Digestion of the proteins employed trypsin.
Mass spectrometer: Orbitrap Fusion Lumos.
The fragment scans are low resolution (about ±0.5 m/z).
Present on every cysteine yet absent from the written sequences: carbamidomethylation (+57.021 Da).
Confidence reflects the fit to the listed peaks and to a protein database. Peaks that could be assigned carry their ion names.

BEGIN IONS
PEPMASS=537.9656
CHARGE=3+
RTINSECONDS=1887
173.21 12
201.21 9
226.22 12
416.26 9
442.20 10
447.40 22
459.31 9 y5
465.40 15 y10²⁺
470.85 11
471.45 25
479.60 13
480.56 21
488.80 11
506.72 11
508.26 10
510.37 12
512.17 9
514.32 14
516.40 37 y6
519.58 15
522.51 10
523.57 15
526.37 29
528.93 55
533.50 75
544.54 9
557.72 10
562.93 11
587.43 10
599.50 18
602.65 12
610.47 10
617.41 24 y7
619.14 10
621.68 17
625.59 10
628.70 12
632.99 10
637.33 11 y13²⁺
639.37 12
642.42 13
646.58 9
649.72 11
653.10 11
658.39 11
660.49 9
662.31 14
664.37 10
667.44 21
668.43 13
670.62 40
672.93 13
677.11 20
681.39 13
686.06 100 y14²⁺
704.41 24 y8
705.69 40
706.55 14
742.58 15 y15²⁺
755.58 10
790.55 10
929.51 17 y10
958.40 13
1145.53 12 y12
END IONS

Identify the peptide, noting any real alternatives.
1. KLPKSEPQSTGGAVGR (99%)

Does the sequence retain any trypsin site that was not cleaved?
Missed cleavages: 2; C-terminal to K1 and K4.

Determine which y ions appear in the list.
y5, y6, y7, y8, y10, y12, y13, y14 and y15.